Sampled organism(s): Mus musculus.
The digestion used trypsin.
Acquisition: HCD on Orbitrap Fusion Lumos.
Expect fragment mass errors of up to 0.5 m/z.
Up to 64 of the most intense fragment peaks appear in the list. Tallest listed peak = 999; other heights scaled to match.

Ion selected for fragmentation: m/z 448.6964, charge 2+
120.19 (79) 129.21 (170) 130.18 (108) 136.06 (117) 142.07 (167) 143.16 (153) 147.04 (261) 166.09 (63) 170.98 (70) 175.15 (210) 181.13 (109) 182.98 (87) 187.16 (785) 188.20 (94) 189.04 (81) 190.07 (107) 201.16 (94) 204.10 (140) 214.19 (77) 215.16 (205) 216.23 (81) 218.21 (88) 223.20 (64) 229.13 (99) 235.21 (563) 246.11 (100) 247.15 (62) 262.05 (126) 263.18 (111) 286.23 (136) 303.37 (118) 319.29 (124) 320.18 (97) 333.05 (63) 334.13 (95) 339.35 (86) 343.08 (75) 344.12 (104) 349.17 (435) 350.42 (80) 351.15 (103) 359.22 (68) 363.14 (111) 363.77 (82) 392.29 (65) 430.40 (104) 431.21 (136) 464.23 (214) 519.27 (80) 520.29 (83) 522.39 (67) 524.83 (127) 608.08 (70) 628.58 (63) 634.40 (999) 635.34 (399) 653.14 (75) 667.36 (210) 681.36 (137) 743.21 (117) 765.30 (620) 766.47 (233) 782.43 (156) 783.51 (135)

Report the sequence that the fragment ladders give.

The precursor at m/z 448.6964, charge 2+, has a neutral mass of 895.378 Da.

y ladder as read from the C-terminus, with water plus a proton (19.018) as the base:
y1 147.04: +128.02 = K/Q
y2 262.05: +115.01 = D
y3 349.17: +87.12 = S
y4 464.23: +115.06 = D
y6 634.40: +170.17 = a gap that fits A + V, or G + L/I (order open)
y7 765.30: +130.90 = M
From the end of the y ladder to the whole peptide (MH+): 131.09 = M

Reading, N- to C-terminus: MM[170.17 Da]DSD(K/Q) (unresolved stretches are given as masses).

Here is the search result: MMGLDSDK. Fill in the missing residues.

GL accounts for the 170.17 gap (calc. 170.106).
Total: 895.378 Da calculated, 895.378 Da from the precursor.

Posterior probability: 99%
Marked peaks: 147.04 = y1 | 235.21 = a2 | 262.05 = y2 | 349.17 = y3 | 464.23 = y4 | 634.40 = y6 | 765.30 = y7 | 766.47 = y7 13C